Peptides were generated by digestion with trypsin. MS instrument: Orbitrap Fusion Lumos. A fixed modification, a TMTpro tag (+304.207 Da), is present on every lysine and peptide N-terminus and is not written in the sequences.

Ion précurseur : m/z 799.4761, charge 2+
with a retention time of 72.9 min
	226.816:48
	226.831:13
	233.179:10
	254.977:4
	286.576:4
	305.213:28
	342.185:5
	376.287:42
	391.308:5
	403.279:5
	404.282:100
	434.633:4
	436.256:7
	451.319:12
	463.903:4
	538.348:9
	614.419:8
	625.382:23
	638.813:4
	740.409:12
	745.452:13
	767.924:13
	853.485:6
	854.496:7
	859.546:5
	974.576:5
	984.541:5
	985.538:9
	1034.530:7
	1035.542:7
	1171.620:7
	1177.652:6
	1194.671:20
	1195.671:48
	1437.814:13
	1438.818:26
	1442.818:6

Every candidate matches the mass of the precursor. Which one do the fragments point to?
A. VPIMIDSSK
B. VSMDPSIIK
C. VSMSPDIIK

(A)

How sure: 99%
Labelled peaks: b1 (404.282), a1 (376.287), whole tag (305.213), y3 (625.382), y8 (1194.671), b4 (745.452), y1 (451.319), y4 (740.409), y2 (538.348), b3 (614.419), y5 (853.485), y8-NH3 (1177.652), y6 (984.541), int PIM (342.185)